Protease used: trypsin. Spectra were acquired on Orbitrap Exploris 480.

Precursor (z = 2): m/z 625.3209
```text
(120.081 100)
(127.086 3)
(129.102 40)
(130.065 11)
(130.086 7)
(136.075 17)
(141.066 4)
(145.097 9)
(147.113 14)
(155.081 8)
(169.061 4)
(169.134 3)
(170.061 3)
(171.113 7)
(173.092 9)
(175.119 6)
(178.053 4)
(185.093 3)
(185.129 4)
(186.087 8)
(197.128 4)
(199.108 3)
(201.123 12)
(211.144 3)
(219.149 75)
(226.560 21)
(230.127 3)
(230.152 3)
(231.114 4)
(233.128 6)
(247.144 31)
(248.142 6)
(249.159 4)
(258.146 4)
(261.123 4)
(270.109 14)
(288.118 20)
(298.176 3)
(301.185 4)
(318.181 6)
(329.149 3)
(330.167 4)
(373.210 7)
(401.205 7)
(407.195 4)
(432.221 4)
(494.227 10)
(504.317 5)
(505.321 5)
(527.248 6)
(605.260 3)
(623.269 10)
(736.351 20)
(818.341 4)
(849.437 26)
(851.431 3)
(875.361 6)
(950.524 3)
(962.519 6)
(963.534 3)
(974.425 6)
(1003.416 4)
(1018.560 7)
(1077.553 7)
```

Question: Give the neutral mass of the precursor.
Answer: Result 1248.627 Da; calc: (m/z − 1.00728) × 2.

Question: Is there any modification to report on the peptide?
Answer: No, none to report.

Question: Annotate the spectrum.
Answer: 147.113 y1+; 407.195 y3+; 494.227 y4+; 623.269 y5+; 736.351 y6+; 849.437 y7+; 962.519 y8+; 1077.553 y9+; 173.092 b2+; 288.118 b3+; 401.205 b4+; 129.102 y1-H2O+; 130.086 y1-NH3+; 258.146 y2-H2O+; 605.260 y5-H2O+; 155.081 b2-H2O+; 270.109 b3-H2O+; 145.097 a2+; 373.210 a4+; 330.167 int TDI

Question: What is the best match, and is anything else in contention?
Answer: ATDIILESMEK 99%